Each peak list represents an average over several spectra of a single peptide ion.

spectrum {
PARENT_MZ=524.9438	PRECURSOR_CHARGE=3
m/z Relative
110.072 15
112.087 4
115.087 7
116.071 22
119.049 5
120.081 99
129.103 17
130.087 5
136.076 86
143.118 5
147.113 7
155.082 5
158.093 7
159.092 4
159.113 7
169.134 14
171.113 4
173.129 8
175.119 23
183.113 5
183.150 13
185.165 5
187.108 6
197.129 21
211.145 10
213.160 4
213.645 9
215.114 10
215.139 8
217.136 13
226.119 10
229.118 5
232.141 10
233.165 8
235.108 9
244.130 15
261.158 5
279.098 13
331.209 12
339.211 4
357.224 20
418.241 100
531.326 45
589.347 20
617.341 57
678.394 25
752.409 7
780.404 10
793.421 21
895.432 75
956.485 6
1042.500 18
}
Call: RLSPYYDFISVGR
Estimated confidence: near certain, 99%
Close rivals: none close
Modified residues: none
Formula: C73H109N19O20
Explained intensity: 77%
Bonds covered: 9 of 12
Source protein: Sigma-E factor regulatory protein RseB (rseB, P0AFX9)
Residues: 121-133
Order taken from the database: R1-S3, P4-Y5
Fragment ions:
175.12 y1
232.14 y2
331.21 y3
418.24 y4
531.33 y5
678.39 y6
793.42 y7
956.49 y8
357.22 b3
617.34 b5
780.40 b6
895.43 b7
1042.50 b8
158.09 y1-NH3
215.11 y2-NH3
339.21 b3-H2O
589.35 a5
752.41 a6
159.11 SV-CO internal
187.11 SV internal
226.12 SVG-H2O internal
233.17 FI-CO internal
244.13 SVG internal
261.16 FI internal
279.10 YD internal
112.09 Imm-R-NH3
120.08 Imm-F
136.08 Imm-Y

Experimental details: Organism: Escherichia coli. Fragmentation: HCD.